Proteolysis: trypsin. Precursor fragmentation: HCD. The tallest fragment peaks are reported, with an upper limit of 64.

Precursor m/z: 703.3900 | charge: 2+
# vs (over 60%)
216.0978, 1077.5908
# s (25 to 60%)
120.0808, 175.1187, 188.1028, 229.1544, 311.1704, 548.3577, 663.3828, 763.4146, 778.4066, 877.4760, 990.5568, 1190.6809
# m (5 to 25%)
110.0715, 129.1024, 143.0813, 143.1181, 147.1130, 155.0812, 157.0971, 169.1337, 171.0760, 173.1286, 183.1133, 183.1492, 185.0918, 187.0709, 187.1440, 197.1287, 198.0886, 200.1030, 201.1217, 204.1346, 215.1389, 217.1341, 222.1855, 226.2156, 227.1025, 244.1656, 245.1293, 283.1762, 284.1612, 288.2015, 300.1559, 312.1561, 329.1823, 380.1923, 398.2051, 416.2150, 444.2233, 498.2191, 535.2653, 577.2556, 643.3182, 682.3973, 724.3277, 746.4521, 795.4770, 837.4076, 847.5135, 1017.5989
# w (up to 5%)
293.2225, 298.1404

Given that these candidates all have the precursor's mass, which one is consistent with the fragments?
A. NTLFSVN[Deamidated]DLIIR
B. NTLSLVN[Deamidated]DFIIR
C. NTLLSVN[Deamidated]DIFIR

Final answer: B, NTLSLVN[Deamidated]DFIIR.

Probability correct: 99%
Annotation:
175.1187  y1
288.2015  y2
548.3577  y4
663.3828  y5
778.4066  y6
877.4760  y7
990.5568  y8
1077.5908  y9
1190.6809  y10
216.0978  b2
329.1823  b3
416.2150  b4
198.0886  b2-H2O
311.1704  b3-H2O
312.1561  b3-NH3
398.2051  b4-H2O
188.1028  a2
173.1286  internal LS-CO
183.1133  internal LS-H2O
187.1440  internal TL-CO
197.1287  internal TL-H2O
201.1217  internal LS
215.1389  internal TL
120.0808  imm F